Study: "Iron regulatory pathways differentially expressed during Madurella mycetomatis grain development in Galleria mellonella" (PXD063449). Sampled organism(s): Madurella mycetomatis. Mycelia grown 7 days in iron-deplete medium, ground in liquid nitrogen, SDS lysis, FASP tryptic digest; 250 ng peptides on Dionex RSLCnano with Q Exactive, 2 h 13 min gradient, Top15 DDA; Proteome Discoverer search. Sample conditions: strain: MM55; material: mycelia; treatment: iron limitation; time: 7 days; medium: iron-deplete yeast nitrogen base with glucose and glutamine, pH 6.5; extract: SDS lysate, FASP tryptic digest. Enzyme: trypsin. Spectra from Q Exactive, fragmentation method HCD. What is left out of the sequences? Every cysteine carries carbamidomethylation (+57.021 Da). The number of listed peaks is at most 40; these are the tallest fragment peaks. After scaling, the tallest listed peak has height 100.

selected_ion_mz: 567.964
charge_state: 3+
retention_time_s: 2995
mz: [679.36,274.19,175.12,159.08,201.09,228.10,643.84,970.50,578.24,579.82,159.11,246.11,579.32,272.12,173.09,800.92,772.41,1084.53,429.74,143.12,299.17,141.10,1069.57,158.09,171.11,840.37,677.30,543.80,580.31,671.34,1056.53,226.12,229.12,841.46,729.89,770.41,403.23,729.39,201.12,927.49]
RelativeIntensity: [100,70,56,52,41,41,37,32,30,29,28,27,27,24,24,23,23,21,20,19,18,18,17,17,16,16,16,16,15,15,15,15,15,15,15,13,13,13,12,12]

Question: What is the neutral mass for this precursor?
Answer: Subtract 1.00728 from the m/z and multiply the result by 3: 1700.870 Da.

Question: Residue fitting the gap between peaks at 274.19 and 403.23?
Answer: Spacing 129.04 -> glutamate (E), residue mass 129.04.

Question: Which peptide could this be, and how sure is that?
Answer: TGSVAEAVEAVREEVR, probability 99%

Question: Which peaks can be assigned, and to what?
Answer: 679.36 y12 2+ | 274.19 y2 | 175.12 y1 | 159.08 b2 | 201.09 int(AE) | 228.10 b3-H2O | 643.84 y11 2+ | 970.50 y8-NH3 | 579.82 y10 2+ isotope | 246.11 b3 | 579.32 y10 2+ | 272.12 int(AEA) | 173.09 int(AE-CO) | 800.92 y15 2+ | 772.41 y14 2+ | 429.74 y7 2+ | 143.12 int(VA-CO) | 1069.57 y9-NH3 | 158.09 y1-NH3 | 171.11 int(VA) | 543.80 y9 2+ | 671.34 y5-NH3 | 229.12 int(VE) | 841.46 y7-NH3 | 770.41 y6-NH3 | 403.23 y3 | 201.12 int(VE-CO)

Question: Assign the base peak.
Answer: m/z 679.36 is assigned as y12 2+, that is, the last 12 residues (AEAVEAVREEVR), charge 2+.

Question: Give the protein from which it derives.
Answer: Delta(24)-sterol reductase (MMYC01_200005, A0A150AST1), residues 162 to 177.